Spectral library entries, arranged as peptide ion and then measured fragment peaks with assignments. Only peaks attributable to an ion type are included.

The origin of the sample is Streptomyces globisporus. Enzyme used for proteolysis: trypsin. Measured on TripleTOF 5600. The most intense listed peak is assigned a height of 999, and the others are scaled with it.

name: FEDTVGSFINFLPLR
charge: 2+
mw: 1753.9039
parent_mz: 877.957
x: [72.082,86.098,120.081,175.120,217.082,249.122,277.118,368.228,385.254,392.147,475.184,493.192,498.343,759.457,872.535,1019.608,1106.641,1163.651,1262.718,1478.800]
rel_int: [115,227,999,216,174,428,405,228,489,280,269,118,195,152,114,114,181,707,194,100]
annotation: ["immonium V","immonium L/I","immonium F","y1","internal DT","a2","b2","y3-NH3","y3","b3","b4-H2O","b4","y4","y6","y7","y8","y9","y10","y11","y13"]
Conf.: 99%